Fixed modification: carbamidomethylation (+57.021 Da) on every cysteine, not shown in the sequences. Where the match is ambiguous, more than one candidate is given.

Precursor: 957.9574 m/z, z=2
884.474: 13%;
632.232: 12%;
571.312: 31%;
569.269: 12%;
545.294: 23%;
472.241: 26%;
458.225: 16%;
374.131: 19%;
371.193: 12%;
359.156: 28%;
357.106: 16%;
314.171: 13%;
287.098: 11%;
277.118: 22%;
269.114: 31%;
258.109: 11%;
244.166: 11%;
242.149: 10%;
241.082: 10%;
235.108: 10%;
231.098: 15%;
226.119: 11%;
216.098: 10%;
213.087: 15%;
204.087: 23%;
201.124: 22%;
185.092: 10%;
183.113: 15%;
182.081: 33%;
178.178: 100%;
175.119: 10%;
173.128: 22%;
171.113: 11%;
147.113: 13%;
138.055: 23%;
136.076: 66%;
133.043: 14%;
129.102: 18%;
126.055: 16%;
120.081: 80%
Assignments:
182.081,y1 +Y
269.114,y2 +S
201.124,b2 +VT
458.225,b4 +EQ
571.312,b5 +L
884.474,b8 +IEA
183.113,b2-H2O
173.128,a2
287.098,int. NGD
314.171,int. IEA
359.156,int. TEQ
371.193,int. EQL
374.131,int. SNGD
472.241,int. TEQL
120.081,Imm-F
136.076,Imm-Y
Plausible peptides:
- VTEQLIEAISNGDFESY: 90%
Modified residues: none | Precursor error: +5.6 ppm | Bond coverage: 6 of 16 | Measured neutral mass: 1913.900 Da | Termini: one end was not made by the enzyme

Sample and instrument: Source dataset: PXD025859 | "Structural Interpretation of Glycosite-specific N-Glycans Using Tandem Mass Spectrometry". Proteins reduced (DTT), alkylated (iodoacetamide), trypsin digested twice, desalted on C18/HLB; intact glycopeptides enriched by Oasis MAX and/or ZIC-HILIC in different orders; some treated with exoglycosidases; LC-MS/MS on Orbitrap Fusion Lumos with stepped collision energy. Experimental condition: organism: Mus musculus; material: brain; treatment: untreated; extract: MAX glycopeptide enrichment. The protease here was trypsin. Tandem mass spectra were obtained on Orbitrap Fusion Lumos by means of HCD fragmentation.